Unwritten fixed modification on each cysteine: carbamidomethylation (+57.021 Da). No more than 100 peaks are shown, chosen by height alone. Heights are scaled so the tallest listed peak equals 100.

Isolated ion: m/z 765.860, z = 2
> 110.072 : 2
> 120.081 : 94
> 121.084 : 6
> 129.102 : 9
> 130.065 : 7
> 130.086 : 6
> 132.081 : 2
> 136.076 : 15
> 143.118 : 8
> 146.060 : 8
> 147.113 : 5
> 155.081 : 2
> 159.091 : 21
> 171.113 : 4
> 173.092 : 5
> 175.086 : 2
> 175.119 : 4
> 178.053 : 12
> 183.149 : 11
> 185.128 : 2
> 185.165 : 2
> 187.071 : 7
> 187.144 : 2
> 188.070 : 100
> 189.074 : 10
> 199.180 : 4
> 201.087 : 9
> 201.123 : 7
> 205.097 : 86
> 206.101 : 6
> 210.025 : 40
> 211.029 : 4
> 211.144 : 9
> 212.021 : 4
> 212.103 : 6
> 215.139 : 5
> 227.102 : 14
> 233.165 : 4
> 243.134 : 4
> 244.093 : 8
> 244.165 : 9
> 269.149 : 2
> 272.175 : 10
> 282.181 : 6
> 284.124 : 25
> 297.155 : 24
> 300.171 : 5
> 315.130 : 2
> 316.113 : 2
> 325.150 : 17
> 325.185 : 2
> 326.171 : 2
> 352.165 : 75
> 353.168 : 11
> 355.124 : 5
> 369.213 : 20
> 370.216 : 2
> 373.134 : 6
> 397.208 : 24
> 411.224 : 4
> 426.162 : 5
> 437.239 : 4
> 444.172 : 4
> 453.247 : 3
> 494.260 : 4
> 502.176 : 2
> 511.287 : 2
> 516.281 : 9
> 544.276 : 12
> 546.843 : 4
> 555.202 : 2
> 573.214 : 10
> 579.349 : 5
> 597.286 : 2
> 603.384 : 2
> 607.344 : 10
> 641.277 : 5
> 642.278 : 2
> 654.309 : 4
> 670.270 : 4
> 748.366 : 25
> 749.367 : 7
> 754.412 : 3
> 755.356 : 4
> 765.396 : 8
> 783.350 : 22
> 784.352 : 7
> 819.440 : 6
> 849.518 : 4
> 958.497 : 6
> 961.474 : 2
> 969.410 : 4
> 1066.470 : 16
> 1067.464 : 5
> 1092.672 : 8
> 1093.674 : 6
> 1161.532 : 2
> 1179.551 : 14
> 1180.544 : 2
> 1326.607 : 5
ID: AEGGEEPLPEGIFW [99%]
PTMs: none; Chemical formula: C71H99N15O23; Calculated mass: 1529.7038 Da; Share of listed intensity explained: 56%; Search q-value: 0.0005; Protein match: Citrate synthase (PLOB_00007253, A0ABN8QJX9); Residues: 116-129; Termini: one end was not made by the enzyme; Order taken from the database: A1-E2, P9-G11
Peak annotations: y1 = 205.097 | y2 = 352.165 | y6 = 748.366 | y8 = 958.497 | b2 = 201.087 | b4 = 315.130 | b5 = 444.172 | b6 = 573.214 | b7 = 670.270 | b8 = 783.350 | b11 = 1066.470 | b12 = 1179.551 | b13 = 1326.607 | b5-H2O = 426.162 | b6-H2O = 555.202 | b12-H2O = 1161.532 | a2 = 173.092 | a8 = 755.356 | int GI-CO = 143.118 | int GI = 171.113 | int PL-CO = 183.149 | int EG = 187.071 | int PL = 211.144 | int EP = 227.102 | int EGG = 244.093 | int PEG = 284.124 | int GEE = 316.113 | int EGGE = 373.134 | int LPEG = 397.208 | int EPLP = 437.239 | int PLPEG = 494.260 | int PEGIF = 544.276 | int PLPEGI = 607.344 | F immonium = 120.081 | W immonium = 159.091 | F immonium 13C = 121.084 | y1 13C = 206.101 | y2 13C = 353.168 | y6 13C = 749.367 | b8 13C = 784.352 | b12 13C = 1180.544

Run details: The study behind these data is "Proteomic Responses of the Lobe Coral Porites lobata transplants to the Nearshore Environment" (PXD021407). Sample: Porites lobata. Sample conditions: material: coral fragment; extract: host S9 post-mitochondrial protein fraction, tryptic digest. Proteolysis was carried out with trypsin. The instrument in this experiment was Q Exactive; ions were fragmented by HCD.